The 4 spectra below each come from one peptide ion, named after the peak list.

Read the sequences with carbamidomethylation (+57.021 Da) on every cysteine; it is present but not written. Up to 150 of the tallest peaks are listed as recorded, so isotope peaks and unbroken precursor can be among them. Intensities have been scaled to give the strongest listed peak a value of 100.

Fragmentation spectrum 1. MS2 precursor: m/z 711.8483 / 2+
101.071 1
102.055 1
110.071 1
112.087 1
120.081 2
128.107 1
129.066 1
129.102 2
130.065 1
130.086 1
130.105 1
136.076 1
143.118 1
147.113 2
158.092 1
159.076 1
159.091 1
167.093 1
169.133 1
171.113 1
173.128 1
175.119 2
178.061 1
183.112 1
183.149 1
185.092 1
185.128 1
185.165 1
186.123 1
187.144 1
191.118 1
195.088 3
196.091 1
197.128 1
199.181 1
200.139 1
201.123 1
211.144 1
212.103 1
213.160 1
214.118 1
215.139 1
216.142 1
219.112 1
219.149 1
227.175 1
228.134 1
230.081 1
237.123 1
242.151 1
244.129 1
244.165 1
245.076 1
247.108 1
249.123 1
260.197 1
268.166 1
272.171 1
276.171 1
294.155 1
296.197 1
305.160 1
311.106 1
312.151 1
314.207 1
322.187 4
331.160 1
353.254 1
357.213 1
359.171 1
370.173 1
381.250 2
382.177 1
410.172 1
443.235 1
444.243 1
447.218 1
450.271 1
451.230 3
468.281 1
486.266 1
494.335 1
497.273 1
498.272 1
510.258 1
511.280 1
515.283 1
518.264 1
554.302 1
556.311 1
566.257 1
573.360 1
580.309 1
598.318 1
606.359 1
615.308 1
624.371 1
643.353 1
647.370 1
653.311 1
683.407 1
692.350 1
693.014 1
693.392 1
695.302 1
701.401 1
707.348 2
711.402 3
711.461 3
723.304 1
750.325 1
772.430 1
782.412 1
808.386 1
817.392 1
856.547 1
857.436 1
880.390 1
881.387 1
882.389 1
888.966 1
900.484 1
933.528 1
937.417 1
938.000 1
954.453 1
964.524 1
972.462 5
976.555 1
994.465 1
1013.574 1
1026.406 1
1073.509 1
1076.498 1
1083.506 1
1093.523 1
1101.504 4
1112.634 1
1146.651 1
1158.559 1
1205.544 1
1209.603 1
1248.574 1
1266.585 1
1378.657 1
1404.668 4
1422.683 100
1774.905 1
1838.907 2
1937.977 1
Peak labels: 102.055 is immonium E | 112.087 is immonium R-NH3 | 120.081 is immonium F | 158.092 is y1-NH3 | 173.128 is a2 | 175.119 is y1 | 183.112 is b2-H2O | 201.123 is b2 | 305.160 is y2-NH3 | 322.187 is y2 | 451.230 is y3 | 486.266 is b4 | 566.257 is y4 | 615.308 is b5 | 653.311 is y10-H2O++ | 695.302 is y5 | 808.386 is y6 | 857.436 is b7 | 937.417 is y7 | 954.453 is b8-H2O | 972.462 is b8 | 1073.509 is a9 | 1076.498 is y8-NH3 | 1093.523 is y8 | 1101.504 is b9 | 1205.544 is y9-NH3 | 1248.574 is b10 | 1422.683 is parent
Top hit: VTERELEDEFR [90%]
PTMs: none
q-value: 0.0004
Measured neutral mass: 1421.682 Da

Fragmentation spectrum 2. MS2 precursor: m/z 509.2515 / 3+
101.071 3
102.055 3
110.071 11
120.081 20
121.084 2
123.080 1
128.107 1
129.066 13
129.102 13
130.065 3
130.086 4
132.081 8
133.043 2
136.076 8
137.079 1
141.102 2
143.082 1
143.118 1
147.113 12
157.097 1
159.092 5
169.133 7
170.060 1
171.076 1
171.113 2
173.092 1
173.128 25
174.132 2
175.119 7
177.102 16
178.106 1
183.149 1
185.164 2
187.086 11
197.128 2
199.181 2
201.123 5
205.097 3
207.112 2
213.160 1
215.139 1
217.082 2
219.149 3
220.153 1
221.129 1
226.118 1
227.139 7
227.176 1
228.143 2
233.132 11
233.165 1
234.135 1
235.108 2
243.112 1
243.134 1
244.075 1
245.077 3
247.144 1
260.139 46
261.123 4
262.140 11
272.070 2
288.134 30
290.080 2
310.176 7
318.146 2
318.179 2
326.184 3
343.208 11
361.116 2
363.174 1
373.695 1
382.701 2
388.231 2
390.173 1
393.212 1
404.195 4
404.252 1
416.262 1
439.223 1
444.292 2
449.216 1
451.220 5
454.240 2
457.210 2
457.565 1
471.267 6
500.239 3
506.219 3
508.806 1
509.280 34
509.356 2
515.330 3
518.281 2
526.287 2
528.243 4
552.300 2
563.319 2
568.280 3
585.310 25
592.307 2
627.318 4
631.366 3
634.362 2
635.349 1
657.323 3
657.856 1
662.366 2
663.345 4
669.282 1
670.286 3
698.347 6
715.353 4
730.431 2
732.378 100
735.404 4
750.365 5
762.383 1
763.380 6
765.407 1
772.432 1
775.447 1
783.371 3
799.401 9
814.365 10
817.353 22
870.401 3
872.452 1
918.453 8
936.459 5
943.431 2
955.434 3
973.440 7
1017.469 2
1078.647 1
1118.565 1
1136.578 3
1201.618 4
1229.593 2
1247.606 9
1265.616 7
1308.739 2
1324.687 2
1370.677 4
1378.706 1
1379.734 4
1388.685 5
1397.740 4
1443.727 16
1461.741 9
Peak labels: 102.055 is immonium E | 110.071 is immonium H | 129.102 is y1-H2O | 130.086 is y1-NH3 | 136.076 is immonium Y | 137.079 is immonium Y iso1 | 147.113 is y1 | 197.128 is b2-CH4SO | 233.132 is a2 | 234.135 is a2 iso1 | 243.112 is b2-H2O | 261.123 is b2 | 310.176 is y2 | 390.173 is b3 | 393.212 is y3-CH4SO | 457.210 is y3 | 526.287 is b5-CH4SO | 528.243 is y4 | 563.319 is y5-CH4SO | 627.318 is y5 | 663.345 is b6-CH4SO | 698.347 is y6 | 735.404 is y7-CH4SO | 799.401 is y7 | 918.453 is y8-H2O | 936.459 is y8 | 1118.565 is y10-H2O | 1136.578 is y10 | 1201.618 is y11-CH4SO | 1247.606 is y11-H2O | 1265.616 is y11 | 1378.706 is y12
Top hit: M[Oxidation]IESLHTAVAM[Oxidation]YK [99%]
PTMs: oxidation on M1 and oxidation on M11
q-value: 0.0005
Measured neutral mass: 1524.733 Da

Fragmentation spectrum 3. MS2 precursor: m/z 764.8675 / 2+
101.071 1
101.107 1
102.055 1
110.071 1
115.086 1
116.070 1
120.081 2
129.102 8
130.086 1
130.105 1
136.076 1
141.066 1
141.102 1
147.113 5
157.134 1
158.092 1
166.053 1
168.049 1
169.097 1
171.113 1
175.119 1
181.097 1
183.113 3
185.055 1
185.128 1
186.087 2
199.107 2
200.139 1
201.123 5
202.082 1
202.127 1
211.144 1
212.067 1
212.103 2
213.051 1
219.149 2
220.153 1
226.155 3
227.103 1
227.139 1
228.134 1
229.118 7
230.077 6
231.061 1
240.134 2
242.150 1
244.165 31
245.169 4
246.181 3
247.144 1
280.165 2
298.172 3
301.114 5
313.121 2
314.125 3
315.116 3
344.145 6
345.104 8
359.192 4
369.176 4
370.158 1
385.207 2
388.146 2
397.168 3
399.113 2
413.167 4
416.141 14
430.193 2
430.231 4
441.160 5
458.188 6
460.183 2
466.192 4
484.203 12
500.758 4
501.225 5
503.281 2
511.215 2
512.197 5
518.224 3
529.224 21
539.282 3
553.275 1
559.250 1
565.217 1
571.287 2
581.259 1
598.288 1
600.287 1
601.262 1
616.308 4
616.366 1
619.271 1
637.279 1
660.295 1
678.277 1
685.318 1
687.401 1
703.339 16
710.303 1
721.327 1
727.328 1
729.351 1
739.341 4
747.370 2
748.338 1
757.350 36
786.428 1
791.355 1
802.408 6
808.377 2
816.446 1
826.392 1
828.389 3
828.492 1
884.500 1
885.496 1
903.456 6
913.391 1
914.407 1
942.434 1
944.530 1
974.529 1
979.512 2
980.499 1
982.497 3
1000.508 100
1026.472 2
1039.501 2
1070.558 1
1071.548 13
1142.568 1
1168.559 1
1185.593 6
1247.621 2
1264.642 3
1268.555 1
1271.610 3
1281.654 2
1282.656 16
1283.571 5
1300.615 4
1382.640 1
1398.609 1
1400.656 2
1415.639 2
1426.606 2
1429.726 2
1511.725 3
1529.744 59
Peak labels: 101.107 is immonium K | 129.102 is y1-H2O | 130.086 is y1-NH3 | 130.105 is y1-H2O iso1 | 141.102 is int AP-CO | 147.113 is y1 | 158.092 is int NA-CO | 169.097 is int AP | 171.113 is int PT-CO | 181.097 is int PT-H2O | 186.087 is int NA | 199.107 is int PT | 201.123 is a2 | 202.082 is int DN-CO | 202.127 is a2 iso1 | 226.155 is y2-H2O | 227.139 is y2-NH3 | 229.118 is b2 | 230.077 is int DN | 231.061 is int DD | 244.165 is y2 | 245.169 is y2 iso1 | 301.114 is int DNA | 344.145 is b3 | 345.104 is int DDN | 359.192 is y3 | 385.207 is int PTVS | 416.141 is int DDNA | 430.193 is a4 | 430.231 is y4 | 441.160 is b4-NH3 | 458.188 is b4 | 460.183 is int SWAD | 500.758 is y9++ | 511.215 is b5-H2O | 512.197 is b5-NH3 | 529.224 is b5 | 571.287 is int PTVSW | 616.308 is y5 | 703.339 is y6 | 710.303 is b7-NH3 | 727.328 is b7 | 802.408 is y7 | 808.377 is b8-H2O | 826.392 is b8 | 903.456 is y8 | 982.497 is y9-H2O | 1000.508 is y9 | 1071.548 is y10 | 1168.559 is y11-NH3 | 1185.593 is y11 | 1300.615 is y12 | 1398.609 is y13-NH3 | 1415.639 is y13
Top hit: LDDNAPTVSWADPK [99%]
PTMs: none
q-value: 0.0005
Measured neutral mass: 1527.720 Da

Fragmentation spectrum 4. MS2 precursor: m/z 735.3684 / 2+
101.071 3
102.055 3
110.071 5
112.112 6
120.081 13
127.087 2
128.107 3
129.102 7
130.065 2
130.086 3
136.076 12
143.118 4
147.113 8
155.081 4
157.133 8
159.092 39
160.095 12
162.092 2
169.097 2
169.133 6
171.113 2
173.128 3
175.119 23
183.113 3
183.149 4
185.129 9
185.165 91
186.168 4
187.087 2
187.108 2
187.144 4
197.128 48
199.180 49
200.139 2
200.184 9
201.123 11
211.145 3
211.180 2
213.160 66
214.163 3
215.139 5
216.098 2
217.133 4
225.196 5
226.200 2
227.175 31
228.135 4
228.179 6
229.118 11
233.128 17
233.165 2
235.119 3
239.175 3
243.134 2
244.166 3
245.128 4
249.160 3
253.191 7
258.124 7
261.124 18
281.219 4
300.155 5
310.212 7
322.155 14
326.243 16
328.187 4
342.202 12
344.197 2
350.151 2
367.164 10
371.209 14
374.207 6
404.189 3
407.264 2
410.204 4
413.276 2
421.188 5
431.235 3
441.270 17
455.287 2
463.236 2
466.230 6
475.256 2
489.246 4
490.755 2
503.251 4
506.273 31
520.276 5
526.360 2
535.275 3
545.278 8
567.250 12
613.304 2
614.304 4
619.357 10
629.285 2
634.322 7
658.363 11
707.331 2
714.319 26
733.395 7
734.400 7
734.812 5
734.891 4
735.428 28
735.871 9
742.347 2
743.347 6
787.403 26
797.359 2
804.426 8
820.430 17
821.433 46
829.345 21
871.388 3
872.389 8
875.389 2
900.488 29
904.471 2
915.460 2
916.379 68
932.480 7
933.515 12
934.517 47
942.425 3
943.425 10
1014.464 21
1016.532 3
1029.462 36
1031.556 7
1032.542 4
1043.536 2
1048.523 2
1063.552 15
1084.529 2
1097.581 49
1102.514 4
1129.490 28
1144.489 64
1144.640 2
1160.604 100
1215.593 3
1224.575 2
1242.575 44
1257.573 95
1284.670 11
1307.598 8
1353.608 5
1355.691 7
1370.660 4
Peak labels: 120.081 is immonium F | 136.076 is immonium Y | 175.119 is y1 | 185.165 is a2 | 186.168 is a2 iso1 | 213.160 is b2 | 214.163 is b2 iso1 | 326.243 is b3 | 342.202 is int ILD | 404.189 is y3 | 413.276 is a4 | 441.270 is b4 | 455.287 is int ILDL | 567.250 is y4 | 629.285 is y10++ | 714.319 is y5 | 829.345 is y6 | 916.379 is y7 | 1029.462 is y8 | 1144.489 is y9 | 1257.573 is y10 | 1370.660 is y11
Top hit: VILDLSDFYNDR [99%]
PTMs: none
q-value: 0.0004
Measured neutral mass: 1468.722 Da

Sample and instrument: In terms of species, the sample is from Nicotiana benthamiana. Peptides were produced with trypsin as the protease. Note that fragments of known charge are reported as if singly charged.